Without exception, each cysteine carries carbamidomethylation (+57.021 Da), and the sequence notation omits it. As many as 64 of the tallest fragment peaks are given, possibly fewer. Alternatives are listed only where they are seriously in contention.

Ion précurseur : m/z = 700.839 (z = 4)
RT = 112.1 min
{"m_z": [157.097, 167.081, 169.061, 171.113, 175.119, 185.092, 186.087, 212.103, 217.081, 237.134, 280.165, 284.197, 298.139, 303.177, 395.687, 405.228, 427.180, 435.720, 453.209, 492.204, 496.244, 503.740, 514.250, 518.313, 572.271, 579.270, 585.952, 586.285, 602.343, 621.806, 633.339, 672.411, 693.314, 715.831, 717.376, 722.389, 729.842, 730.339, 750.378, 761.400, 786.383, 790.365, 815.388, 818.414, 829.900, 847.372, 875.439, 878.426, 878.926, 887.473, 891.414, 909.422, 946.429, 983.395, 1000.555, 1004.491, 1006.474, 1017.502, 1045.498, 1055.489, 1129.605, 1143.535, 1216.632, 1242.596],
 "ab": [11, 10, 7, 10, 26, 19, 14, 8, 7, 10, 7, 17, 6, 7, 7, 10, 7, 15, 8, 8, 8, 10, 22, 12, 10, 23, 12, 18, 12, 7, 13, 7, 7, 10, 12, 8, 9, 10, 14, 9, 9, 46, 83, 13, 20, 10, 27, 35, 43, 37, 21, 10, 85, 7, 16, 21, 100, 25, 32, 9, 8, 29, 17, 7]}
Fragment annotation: 157.097 = int. PS-28 | 167.081 = int. PS-18 | 175.119 = y1 | 185.092 = int. PS | 186.087 = int. AN | 217.081 = int. TD | 237.134 = int. VH | 453.209 = y11^3 | 503.740 = y8^2 | 514.250 = b9-18^2 | 572.271 = y9^2 | 585.952 = y15^3 | 586.285 = y15^3 isotope | 621.806 = y10^2 | 729.842 = y12^2 | 730.339 = y12^2 isotope | 786.383 = y13^2 | 815.388 = b7 | 829.900 = y14^2 | 878.426 = y15^2 | 878.926 = y15^2 isotope | 891.414 = y7-18 | 909.422 = y7 | 946.429 = b8 | 1006.474 = y8 | 1017.502 = a9 | 1045.498 = b9 | 1143.535 = y9 | 1242.596 = y10
Peptide matches:
#1 VSIREDDMVPSITDVHPSANWFER, probability 99%
Modified residues: none | Formula: C122H186N34O40S | Theoretical neutral mass: 2799.3286 Da | Bonds covered: 12 of 23 | Organism: Ruegeria pomeroyi | Order taken from the database: V1-D7, S18-E23

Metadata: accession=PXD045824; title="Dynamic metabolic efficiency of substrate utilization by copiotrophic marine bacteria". The study's record names Alteromonas macleodii and Ruegeria pomeroyi DSS-3. The protease used was trypsin. For these measurements the instrument was Orbitrap Fusion.